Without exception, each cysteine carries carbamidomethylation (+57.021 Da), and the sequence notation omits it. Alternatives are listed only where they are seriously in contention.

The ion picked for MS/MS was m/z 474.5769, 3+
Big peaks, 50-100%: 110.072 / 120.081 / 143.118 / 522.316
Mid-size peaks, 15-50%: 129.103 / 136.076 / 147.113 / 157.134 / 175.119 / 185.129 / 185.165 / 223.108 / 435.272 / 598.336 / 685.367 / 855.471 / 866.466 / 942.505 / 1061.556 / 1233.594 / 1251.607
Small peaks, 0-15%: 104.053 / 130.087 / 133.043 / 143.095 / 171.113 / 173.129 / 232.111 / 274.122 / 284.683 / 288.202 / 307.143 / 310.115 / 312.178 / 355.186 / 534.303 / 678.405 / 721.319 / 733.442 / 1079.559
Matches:
#1 GLDGHSGISYFLR (confidence 99%)
Modified residues: none
Calculated monoisotopic mass: 1420.7099 Da
Matched intensity: 61%
Backbone bonds with an ion: 9 of 12
Order not fixed by the main ion series: G1-L2, D3-G4, G7-I8
Peak labels: 143.12 -> a_2+, 120.08 -> F immonium, 110.07 -> H immonium, 685.37 -> y_5+, 942.51 -> y_8+, 435.27 -> y_3+, 175.12 -> y_1+, 136.08 -> Y immonium, 855.47 -> y_7+, 598.34 -> y_4+, 1251.61 -> y_11+, 1061.56 -> y_9-H2O+, 1233.59 -> y_11-H2O+, 310.12 -> int. DGH, 171.11 -> b_2+, 1079.56 -> y_9+, 288.20 -> y_2+

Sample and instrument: The sample was obtained from Trypanosoma brucei. The sample: material: cells; time: bloodstream form. The proteins were cleaved with trypsin. Acquired on Q Exactive. Note that fragments of known charge are reported as if singly charged.